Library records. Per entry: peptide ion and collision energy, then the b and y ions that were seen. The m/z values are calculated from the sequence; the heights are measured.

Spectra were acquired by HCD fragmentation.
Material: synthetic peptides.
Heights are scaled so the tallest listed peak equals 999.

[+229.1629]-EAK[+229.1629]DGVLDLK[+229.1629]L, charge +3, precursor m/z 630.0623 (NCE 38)
  132.10|20 = y1
  245.18|20 = y2++
  359.21|190 = b1
  394.26|50 = b3++
  415.78|70 = y5++
  430.25|50 = b2
  451.77|999 = b4++
  480.28|190 = b5++
  489.36|300 = y2
  529.82|300 = b6++
  586.36|390 = b7++
  602.44|500 = y3
  643.87|869 = b8++
  700.41|140 = b9++
  717.47|200 = y4
  729.97|20 = y9++
  765.49|140 = y10++
  830.55|210 = y5
  902.53|70 = b4
  959.56|20 = b5
  986.64|240 = y7
  1058.62|30 = b6
  1101.67|100 = y8
  1171.71|10 = b7
  1286.74|60 = b8

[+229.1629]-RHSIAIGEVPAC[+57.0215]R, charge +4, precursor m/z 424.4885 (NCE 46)
  175.12|849 = y1
  193.64|30 = b1++
  252.12|190 = y4++
  262.17|70 = b2++
  305.68|470 = b3++
  335.15|280 = y2
  362.23|569 = b4++
  386.27|220 = b1
  397.75|969 = b5++
  398.24|340 = b9+++
  406.19|879 = y3
  454.29|190 = b6++
  482.80|200 = b7++
  503.24|999 = y4
  523.33|30 = b2
  547.32|90 = b8++
  602.31|30 = y5
  610.36|150 = b3
  723.45|160 = b4
  794.48|290 = b5
  964.59|50 = b7
  1093.63|20 = b8

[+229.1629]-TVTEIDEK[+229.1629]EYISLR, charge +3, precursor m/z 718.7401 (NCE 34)
  175.12|440 = y1
  288.20|20 = y2
  331.22|210 = b1
  375.24|70 = y3
  430.29|130 = b2
  488.32|20 = y4
  531.33|70 = b3
  569.35|220 = y7++
  633.87|999 = y8++
  651.38|180 = y5
  660.38|270 = b4
  687.90|110 = b8++
  691.38|20 = y9++
  747.92|140 = y10++
  752.42|400 = b9++
  773.46|60 = b5
  780.43|50 = y6
  812.44|100 = y11++
  833.95|300 = b10++
  862.97|160 = y12++
  888.49|490 = b6
  890.49|170 = b11++
  912.50|220 = y13++
  934.01|180 = b12++
  990.55|300 = b13++
  1017.53|90 = b7
  1381.75|20 = y9

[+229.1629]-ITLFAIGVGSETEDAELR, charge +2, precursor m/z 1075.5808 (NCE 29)
  175.12|290 = y1
  288.20|410 = y2
  343.25|769 = b1
  417.25|40 = y3
  444.30|470 = b2
  488.28|789 = y4
  557.39|569 = b3
  603.31|170 = y5
  704.45|689 = b4
  775.49|949 = b5
  833.40|190 = y7
  888.58|769 = b6
  945.60|350 = b7
  1044.67|460 = b8
  1049.47|110 = y9
  1101.69|90 = b9
  1106.50|509 = y10
  1205.56|170 = y11
  1262.59|999 = y12
  1317.76|70 = b11
  1375.67|390 = y13
  1446.71|430 = y14
  1593.78|400 = y15
  1662.88|140 = b14
  1706.86|170 = y16
  1807.91|340 = y17
  1976.04|90 = b17

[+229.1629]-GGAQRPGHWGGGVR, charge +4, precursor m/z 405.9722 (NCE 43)
  175.12|559 = y1
  274.19|40 = y2
  287.19|90 = b1
  308.16|10 = y9+++
  331.21|60 = y3
  344.21|270 = b2
  350.21|300 = b5++
  388.23|230 = y4
  398.73|80 = b6++
  415.25|320 = b3
  427.25|350 = b7++
  445.25|999 = y5
  495.78|130 = b8++
  543.31|210 = b4
  631.33|170 = y6
  699.41|20 = b5
  825.41|10 = y8
  853.48|60 = b7
  922.46|20 = y9

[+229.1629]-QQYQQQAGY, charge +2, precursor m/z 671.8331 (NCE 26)
  182.08|220 = y1
  239.10|200 = y2
  310.14|170 = y3
  358.23|60 = b1
  438.20|50 = y4
  486.29|320 = b2
  649.35|669 = b3
  777.41|999 = b4
  905.47|759 = b5
  1033.53|679 = b6
  1104.56|140 = b7
  1161.58|80 = b8

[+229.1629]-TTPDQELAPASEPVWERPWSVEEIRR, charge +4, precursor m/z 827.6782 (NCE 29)
  175.12|344 = y1
  222.66|11 = y3++
  287.18|11 = y4++
  331.22|23 = y2
  432.27|310 = b2
  444.30|34 = y3
  573.35|23 = y4
  586.31|11 = y9++
  613.66|103 = y14+++
  644.35|356 = b4
  664.37|34 = y10++
  709.36|11 = y17+++
  741.72|413 = y18+++
  765.39|80 = y19+++
  772.40|321 = b5
  821.93|23 = y12++
  871.46|23 = y13++
  901.45|987 = b6
  919.99|425 = y14++
  984.51|57 = y15++
  1014.53|264 = b7
  1028.02|184 = y16++
  1063.54|126 = y17++
  1085.57|390 = b8
  1112.07|999 = y18++
  1117.57|23 = b18++
  1147.59|230 = y19++
  1171.62|23 = y9
  1204.13|46 = y20++
  1268.65|23 = y21++
  1469.73|23 = b12
  1665.85|11 = b14

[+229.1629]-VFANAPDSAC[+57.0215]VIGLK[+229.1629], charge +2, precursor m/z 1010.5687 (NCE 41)
  329.24|919 = b1
  376.28|639 = y1
  476.31|639 = b2
  489.36|200 = y2
  546.38|809 = y3
  547.34|470 = b3
  659.47|420 = y4
  661.39|999 = b4
  732.42|589 = b5
  758.53|120 = y5
  918.56|130 = y6
  944.50|160 = b7
  989.60|40 = y7
  1031.54|80 = b8
  1076.63|120 = y8
  1102.57|80 = b9
  1262.60|100 = b10
  1288.71|170 = y10
  1359.75|40 = y11
  1361.67|50 = b11
  1473.79|10 = y12
  1474.76|20 = b12
  1544.83|10 = y13
  1691.90|20 = y14

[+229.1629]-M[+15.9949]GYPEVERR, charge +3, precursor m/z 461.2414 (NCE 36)
  166.11|999 = y2++
  175.12|689 = y1
  230.63|40 = y3++
  280.17|849 = y4++
  331.22|170 = y2
  344.69|20 = y5++
  377.21|100 = b1
  393.22|460 = y6++
  434.23|340 = b2
  460.26|110 = y3
  474.75|70 = y7++
  503.26|539 = y8++
  559.33|110 = y4
  597.29|180 = b3
  604.30|10 = b8++
  688.37|60 = y5
  785.43|150 = y6
  823.39|40 = b5
  1005.51|60 = y8
  1051.50|10 = b7

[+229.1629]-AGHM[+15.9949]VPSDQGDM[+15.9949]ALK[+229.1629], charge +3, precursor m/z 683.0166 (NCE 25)
  245.18|10 = y2++
  248.15|30 = b3++
  321.67|300 = b4++
  354.22|40 = y4++
  371.20|370 = b5++
  376.28|310 = y1
  411.73|20 = y5++
  419.73|30 = b6++
  440.24|20 = y6++
  463.24|50 = b7++
  489.36|280 = y2
  495.29|110 = b3
  504.27|70 = y7++
  520.76|290 = b8++
  560.40|240 = y3
  561.79|30 = y8++
  584.78|250 = b9++
  605.30|10 = y9++
  613.30|120 = b10++
  642.32|130 = b4
  653.83|999 = y10++
  670.81|260 = b11++
  703.36|60 = y11++
  707.43|130 = y4
  741.39|609 = b5
  744.33|220 = b12++
  776.88|20 = y12++
  779.85|240 = b13++
  822.46|60 = y5
  836.39|80 = b14++
  879.48|220 = y6
  925.48|30 = b7
  1007.54|70 = y7
  1040.50|70 = b8
  1122.57|40 = y8
  1168.56|40 = b9
  1209.60|30 = y9
  1225.58|20 = b10
  1306.65|150 = y10
  1340.61|20 = b11

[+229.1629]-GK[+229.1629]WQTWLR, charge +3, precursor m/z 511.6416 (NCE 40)
  175.12|999 = y1
  287.19|50 = b1
  288.20|80 = y2
  322.73|90 = b2++
  415.77|170 = b3++
  474.28|70 = y3
  479.80|450 = b4++
  530.32|529 = b5++
  575.33|110 = y4
  623.36|110 = b6++
  623.87|110 = y7++
  703.39|100 = y5
  889.47|110 = y6
  958.59|30 = b4
  1059.64|50 = b5

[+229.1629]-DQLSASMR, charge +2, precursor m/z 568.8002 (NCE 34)
  175.12|999 = y1
  306.16|80 = y2
  345.20|649 = b1
  393.19|70 = y3
  464.23|80 = y4
  473.26|290 = b2
  551.26|260 = y5
  586.34|350 = b3
  664.34|210 = y6
  673.37|290 = b4
  744.41|420 = b5
  792.40|599 = y7
  831.44|619 = b6
  962.48|200 = b7

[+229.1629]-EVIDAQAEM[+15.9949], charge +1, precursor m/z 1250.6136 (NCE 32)
  166.05|20 = y1
  359.21|250 = b1
  458.28|410 = b2
  571.37|300 = b3
  686.39|999 = b4
  757.43|390 = b5
  885.49|549 = b6
  956.53|320 = b7
  1085.57|230 = b8

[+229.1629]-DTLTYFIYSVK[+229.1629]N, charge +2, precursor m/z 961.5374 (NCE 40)
  345.20|959 = b1
  446.24|999 = b2
  490.32|679 = y2
  559.33|739 = b3
  589.39|280 = y3
  660.38|929 = b4
  676.42|460 = y4
  823.44|859 = b5
  839.48|529 = y5
  895.51|60 = b11++
  952.57|290 = y6
  970.51|869 = b6
  1083.59|420 = b7
  1099.63|220 = y7
  1246.66|120 = b8
  1262.70|90 = y8
  1333.69|60 = b9
  1363.75|60 = y9